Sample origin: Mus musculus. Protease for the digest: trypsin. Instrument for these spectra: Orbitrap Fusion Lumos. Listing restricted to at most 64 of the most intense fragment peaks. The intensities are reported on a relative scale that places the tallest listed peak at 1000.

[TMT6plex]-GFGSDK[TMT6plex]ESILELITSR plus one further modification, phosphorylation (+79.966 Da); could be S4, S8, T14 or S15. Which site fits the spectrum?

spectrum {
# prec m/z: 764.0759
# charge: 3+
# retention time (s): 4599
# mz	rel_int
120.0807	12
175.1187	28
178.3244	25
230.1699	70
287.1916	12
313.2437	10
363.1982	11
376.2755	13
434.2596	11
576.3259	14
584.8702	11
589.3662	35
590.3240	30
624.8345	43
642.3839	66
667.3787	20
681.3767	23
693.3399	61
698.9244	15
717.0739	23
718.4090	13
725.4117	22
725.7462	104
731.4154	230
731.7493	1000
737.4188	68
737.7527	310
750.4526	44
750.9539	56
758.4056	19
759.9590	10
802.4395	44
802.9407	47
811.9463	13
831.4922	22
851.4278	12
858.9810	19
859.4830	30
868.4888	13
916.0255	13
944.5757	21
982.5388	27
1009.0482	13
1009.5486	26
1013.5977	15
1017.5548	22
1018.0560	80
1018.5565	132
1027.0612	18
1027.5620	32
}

Ion(s) b7^2+ at 590.3240 and b5 at 693.3399: match for S8, no match for S4. ion(s): y5 at 589.3662, y7 at 831.4922 and y8 at 944.5757 | fits: S8 | does not fit: T14. Looking at y5 at 589.3662, y7 at 831.4922 and y8 at 944.5757, the match is with S8, not with S15. The modification is located at S8, i.e. [TMT6plex]-GFGSDK[TMT6plex]ES[Phospho]ILELITSR.

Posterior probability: 0.99
Annotated peaks: {"120.0807": "immonium F", "175.1187": "y1", "230.1699": "tag ion", "287.1916": "b1", "363.1982": "y3", "434.2596": "b2", "589.3662": "y5", "590.3240": "b7^2+", "624.8345": "b8-H3PO4^2+", "681.3767": "b9-H3PO4^2+", "693.3399": "b5", "718.4090": "y6", "731.4154": "precursor-H3PO4^3+", "750.4526": "y11-H3PO4^2+", "750.9539": "y11-H3PO4^2+ M+1", "758.4056": "precursor-NH3^3+", "802.4395": "b11-H3PO4^2+", "802.9407": "b11-H3PO4^2+ M+1", "831.4922": "y7", "851.4278": "b11^2+", "858.9810": "b12-H3PO4^2+", "859.4830": "b12-H3PO4^2+ M+1", "944.5757": "y8", "1013.5977": "y9-H3PO4"}